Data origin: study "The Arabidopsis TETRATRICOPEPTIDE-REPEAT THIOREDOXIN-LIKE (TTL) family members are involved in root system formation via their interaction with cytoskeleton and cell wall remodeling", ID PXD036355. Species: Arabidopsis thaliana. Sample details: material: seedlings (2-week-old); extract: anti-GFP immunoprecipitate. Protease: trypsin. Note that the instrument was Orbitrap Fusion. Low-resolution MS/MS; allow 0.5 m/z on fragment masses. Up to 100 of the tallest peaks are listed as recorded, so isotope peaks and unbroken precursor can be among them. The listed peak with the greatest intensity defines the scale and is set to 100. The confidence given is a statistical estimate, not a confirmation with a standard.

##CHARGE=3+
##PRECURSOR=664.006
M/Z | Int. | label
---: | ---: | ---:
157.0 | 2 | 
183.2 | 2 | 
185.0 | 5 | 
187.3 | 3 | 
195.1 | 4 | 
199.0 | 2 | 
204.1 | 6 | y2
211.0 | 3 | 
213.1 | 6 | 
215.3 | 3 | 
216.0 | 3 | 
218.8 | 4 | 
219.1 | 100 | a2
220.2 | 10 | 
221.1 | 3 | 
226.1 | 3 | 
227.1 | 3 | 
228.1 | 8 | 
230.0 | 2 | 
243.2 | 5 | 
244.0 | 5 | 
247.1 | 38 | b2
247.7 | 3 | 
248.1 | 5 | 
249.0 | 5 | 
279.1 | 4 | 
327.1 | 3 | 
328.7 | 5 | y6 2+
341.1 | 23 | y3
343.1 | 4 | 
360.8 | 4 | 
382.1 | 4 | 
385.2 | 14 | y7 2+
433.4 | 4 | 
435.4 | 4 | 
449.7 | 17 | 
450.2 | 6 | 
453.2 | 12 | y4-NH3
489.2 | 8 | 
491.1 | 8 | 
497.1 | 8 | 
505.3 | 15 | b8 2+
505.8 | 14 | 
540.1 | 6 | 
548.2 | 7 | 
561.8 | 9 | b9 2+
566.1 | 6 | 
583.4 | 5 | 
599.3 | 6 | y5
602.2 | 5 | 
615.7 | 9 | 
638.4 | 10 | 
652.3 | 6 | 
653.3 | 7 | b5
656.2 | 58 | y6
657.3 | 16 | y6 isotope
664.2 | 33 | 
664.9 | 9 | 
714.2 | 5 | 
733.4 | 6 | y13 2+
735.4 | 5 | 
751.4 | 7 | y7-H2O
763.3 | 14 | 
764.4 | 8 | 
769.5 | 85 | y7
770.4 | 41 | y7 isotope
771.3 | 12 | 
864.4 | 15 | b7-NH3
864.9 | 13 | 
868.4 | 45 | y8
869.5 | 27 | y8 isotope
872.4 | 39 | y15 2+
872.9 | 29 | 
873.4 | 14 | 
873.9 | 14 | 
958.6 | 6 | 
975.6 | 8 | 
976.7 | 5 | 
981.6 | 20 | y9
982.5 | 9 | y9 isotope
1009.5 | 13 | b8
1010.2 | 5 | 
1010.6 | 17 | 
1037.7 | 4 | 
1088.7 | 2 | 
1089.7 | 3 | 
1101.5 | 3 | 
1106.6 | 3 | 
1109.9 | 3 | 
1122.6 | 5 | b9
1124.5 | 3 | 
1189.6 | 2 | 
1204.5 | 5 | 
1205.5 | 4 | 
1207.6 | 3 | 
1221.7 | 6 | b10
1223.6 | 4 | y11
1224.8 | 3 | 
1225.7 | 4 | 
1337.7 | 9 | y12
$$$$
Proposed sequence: FVYDKNNQLVLGEEHGK (very strong)
Modified residues: none
Calculated monoisotopic mass: 1988.9956 Da
Explained intensity: 58%
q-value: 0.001
Observed mass: 1988.996 Da